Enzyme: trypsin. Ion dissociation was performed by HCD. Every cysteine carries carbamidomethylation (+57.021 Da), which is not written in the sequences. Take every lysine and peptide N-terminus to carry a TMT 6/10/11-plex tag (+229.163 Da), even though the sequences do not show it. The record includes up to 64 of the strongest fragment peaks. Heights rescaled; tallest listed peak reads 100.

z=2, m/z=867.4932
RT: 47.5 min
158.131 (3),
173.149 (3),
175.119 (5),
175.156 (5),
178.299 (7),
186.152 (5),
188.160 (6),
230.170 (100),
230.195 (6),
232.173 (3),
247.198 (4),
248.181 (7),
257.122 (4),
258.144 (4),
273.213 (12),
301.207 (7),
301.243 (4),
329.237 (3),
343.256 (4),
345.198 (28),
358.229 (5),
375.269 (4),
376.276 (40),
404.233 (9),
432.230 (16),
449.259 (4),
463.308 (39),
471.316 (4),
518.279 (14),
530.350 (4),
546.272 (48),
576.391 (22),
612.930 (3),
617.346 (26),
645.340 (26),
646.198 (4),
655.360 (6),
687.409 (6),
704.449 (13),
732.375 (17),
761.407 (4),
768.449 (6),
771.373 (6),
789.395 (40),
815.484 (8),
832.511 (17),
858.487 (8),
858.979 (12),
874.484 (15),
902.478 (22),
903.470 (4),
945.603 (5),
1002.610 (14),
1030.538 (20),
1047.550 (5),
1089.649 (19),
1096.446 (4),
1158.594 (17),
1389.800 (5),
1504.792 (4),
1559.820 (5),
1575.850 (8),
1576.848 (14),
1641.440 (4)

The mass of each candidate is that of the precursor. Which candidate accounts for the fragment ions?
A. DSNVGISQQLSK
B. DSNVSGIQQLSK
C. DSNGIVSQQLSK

DSNVSGIQQLSK (B). The counts of b and y ions that match are 14 for A, 18 for B and 12 for C.

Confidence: 99%
Marked peaks:
376.28: y1
463.31: y2
576.39: y3
704.45: y4
832.51: y5
945.60: y6
1002.61: y7
1089.65: y8
1389.80: y11
345.20: b1
432.23: b2
546.27: b3
645.34: b4
732.38: b5
789.40: b6
902.48: b7
1030.54: b8
1158.59: b9
815.48: y5-NH3
404.23: a2
518.28: a3
617.35: a4
874.48: a7
858.49: prec-H2O++
858.98: prec-NH3++
257.12: QQ internal
258.14: SGI internal
230.17: whole tag